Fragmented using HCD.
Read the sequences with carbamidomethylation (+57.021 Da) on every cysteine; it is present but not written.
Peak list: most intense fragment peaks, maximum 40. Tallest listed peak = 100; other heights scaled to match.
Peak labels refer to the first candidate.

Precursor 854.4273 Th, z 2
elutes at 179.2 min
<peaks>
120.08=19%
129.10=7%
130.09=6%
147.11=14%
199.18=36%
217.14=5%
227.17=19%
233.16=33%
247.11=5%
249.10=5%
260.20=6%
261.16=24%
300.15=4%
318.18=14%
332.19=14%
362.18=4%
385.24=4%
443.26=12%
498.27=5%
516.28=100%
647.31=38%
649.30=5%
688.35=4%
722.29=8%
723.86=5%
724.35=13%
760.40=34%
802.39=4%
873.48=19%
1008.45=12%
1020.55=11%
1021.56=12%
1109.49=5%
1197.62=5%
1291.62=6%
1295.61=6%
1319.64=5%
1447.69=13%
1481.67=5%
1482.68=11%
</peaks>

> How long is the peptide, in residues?
The peptide has 16 residues.

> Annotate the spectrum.
y6 (516.28), y7 (647.31), a2 (199.18), y8 (760.40), y3 (261.16), y9 (873.48), immonium F (120.08), b2 (227.17), y4 (318.18), y1 (147.11), b13 (1447.69), y10+i (1021.56), y10 (1020.55), y1-H2O (129.10), y12 (1295.61), y1-NH3 (130.09), y6-H2O (498.27), y14 (1481.67), int. LGE (300.15)

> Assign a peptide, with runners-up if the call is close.
LLGEDCFILMPTGGGK
Chance of being right: 99%